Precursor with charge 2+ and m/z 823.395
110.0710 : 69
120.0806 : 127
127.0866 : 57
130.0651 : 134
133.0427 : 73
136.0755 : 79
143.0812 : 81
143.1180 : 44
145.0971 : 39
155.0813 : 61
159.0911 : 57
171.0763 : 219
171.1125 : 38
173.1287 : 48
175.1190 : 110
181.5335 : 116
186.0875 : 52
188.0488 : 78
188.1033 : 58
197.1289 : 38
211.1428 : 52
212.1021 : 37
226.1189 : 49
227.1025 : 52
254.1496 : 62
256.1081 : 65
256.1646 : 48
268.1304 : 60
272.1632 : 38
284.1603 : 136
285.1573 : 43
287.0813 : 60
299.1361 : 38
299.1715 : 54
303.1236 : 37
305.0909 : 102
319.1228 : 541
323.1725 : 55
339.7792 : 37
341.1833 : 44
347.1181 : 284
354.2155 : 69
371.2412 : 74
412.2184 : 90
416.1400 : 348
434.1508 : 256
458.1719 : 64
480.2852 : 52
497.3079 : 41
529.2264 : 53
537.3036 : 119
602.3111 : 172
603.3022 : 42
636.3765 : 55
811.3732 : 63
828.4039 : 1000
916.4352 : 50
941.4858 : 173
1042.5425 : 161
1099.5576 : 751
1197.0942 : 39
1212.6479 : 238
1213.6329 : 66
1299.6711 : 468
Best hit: C(cam)WSIGTIPEAC(cam)PVR, very high, 99%
Modifications: carbamidomethylation on C1 and carbamidomethylation on C11
Intensity explained: 67%
Bond coverage: 9 of 13
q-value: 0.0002
Source protein: Fibrillin-2 (Fbn2, Q61555)
Protein's organism: Mus musculus
Observed mass: 1644.775 Da
Peak assignments: y1 175.12, y3 371.24, y5 602.31, y7 828.40, y8 941.49, y9 1042.54, y10 1099.56, y11 1212.65, y12 1299.67, b2 347.12, b3 434.15, y3-NH3 354.22, y7-NH3 811.37, b3-H2O 416.14, b4-H2O 529.23, a1 133.04, a2 319.12, int(IG-CO) 143.12, int(IG) 171.11, int(PV) 197.13, int(IP) 211.14, int(PE) 227.10, int(IGT-H2O) 254.15, int(IGT) 272.16, int(PEAC(cam)) 458.17, imm. W 159.09

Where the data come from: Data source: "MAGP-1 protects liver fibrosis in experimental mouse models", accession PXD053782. Organism(s): Mus musculus. The sample: material: liver extracellular matrix scaffold; genotype: wild type (Mfap2+/+ littermate); treatment: carbon tetrachloride (CCl4) injection; time: 8 weeks of CCl4; extract: decellularized insoluble matrix, in-solution digest. enzyme=trypsin. Mass spectrometer: LTQ Orbitrap Elite. Fragmentation method: HCD.